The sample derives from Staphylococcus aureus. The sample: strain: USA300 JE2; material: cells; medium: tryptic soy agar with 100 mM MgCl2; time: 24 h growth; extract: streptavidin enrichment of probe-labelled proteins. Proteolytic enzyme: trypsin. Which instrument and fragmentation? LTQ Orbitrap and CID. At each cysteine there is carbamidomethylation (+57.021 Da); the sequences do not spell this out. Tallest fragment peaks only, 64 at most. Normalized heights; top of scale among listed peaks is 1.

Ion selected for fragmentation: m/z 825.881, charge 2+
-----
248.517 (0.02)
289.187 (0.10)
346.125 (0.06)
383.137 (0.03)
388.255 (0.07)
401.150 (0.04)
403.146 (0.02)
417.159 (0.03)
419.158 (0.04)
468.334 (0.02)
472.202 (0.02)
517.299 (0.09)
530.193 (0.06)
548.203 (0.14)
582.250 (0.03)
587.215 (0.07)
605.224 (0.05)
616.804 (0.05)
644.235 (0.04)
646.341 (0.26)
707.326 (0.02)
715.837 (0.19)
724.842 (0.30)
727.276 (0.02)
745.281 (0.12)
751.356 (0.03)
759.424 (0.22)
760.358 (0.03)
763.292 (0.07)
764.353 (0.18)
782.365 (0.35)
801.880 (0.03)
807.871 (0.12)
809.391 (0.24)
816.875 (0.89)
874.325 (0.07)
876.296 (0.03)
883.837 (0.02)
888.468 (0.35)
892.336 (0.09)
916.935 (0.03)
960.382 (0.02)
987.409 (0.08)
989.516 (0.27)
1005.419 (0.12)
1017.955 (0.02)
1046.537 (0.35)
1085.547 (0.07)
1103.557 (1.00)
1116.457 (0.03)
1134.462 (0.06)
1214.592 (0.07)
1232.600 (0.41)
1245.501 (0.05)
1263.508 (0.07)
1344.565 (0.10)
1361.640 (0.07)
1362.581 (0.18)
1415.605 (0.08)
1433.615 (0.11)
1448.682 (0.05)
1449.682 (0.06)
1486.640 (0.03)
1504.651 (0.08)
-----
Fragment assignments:
mz,ion
289.187,y3
388.255,y4
517.299,y5
646.341,y6
759.424,y7
888.468,y8
989.516,y9
1046.537,y10
1103.557,y11
1232.600,y12
616.804,y12(2+)
1361.640,y13
1448.682,y14
724.842,y14(2+)
760.358,y15(2+)
419.158,b4
548.203,b5
605.224,b6
763.292,b8
892.336,b9
1005.419,b10
1134.462,b11
1263.508,b12
1362.581,b13
1433.615,b14
1504.651,b15
1085.547,y11-18
1214.592,y12-18
715.837,y14-18(2+)
751.356,y15-18(2+)
401.150,b4-18
530.193,b5-18
587.215,b6-18
644.235,b7-18
745.281,b8-18
874.325,b9-18
987.409,b10-18
1116.457,b11-18
1245.501,b12-18
1344.565,b13-18
1415.605,b14-18
1486.640,b15-18
816.875,p-18(2+)
346.125,internal-SEE
403.146,internal-SEEG
417.159,internal-ASEE
1449.682,y14+i
Possible identities:
#1 MASEEGGTEIEEVAAK [0.99]
Mods: none
Calculated mass: 1649.7454 Da
Matched intensity: 85%
Cleavages seen: 15 of 15
Protein match: Succinate--CoA ligase [ADP-forming] subunit beta (sucC, P66871)
Location: 124-139
Species: Staphylococcus aureus